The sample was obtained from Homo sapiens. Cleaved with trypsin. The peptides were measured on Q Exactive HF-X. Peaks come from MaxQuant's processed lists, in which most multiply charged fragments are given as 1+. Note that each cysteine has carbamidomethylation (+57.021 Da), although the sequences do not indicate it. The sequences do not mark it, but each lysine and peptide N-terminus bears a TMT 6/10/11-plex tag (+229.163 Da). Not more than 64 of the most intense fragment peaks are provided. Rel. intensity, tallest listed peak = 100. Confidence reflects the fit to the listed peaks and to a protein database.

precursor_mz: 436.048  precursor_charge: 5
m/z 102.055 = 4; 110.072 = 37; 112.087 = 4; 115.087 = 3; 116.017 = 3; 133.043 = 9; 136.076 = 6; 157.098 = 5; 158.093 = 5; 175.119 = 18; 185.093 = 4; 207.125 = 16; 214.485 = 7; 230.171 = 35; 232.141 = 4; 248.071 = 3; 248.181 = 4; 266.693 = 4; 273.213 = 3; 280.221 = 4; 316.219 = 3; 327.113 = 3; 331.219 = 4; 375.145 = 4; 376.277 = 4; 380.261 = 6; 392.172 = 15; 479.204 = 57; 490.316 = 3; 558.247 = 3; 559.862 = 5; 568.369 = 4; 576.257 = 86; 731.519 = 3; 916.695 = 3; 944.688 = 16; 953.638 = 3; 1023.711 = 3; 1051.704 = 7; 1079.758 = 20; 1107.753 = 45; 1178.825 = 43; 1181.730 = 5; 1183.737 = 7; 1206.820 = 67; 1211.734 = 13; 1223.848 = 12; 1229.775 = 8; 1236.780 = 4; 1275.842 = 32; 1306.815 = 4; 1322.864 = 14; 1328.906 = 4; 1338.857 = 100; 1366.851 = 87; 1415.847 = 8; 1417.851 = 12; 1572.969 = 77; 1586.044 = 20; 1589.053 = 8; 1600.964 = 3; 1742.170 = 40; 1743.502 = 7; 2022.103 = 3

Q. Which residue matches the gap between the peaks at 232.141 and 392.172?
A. A difference of 160.031 is observed; it matches cysteine (C) with carbamidomethylation, residue mass 160.031.

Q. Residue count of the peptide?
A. The peptide has 12 residues.

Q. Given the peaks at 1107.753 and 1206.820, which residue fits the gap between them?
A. The observed gap, 99.067, agrees with the residue mass of valine (V), 99.068.

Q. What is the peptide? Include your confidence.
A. KKYVCPHPSCGR
Confidence in the match: secure, 99%

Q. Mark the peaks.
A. 110.072 immonium H, 112.087 immonium R-NH3, 133.043 immonium C(cam), 136.076 immonium Y, 157.098 internal-PS-CO, 158.093 y1-NH3, 175.119 y1, 185.093 internal-PS, 230.171 intact tag, 232.141 y2, 248.071 internal-SC, 375.145 y3-NH3, 392.172 y3, 479.204 y4, 558.247 y5-H2O, 576.257 y5, 916.695 a2, 944.688 b2, 1079.758 a3, 1107.753 b3, 1178.825 a4, 1206.820 b4, 1338.857 a5, 1366.851 b5, 1572.969 a7, 1600.964 b7

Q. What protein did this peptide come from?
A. E3 ubiquitin-protein ligase ZFP91 (ZFP91, Q96JP5), residues 340 to 351.

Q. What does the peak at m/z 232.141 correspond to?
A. For m/z 232.141, the assignment is y2: the last 2 residues (GR), charge 1+.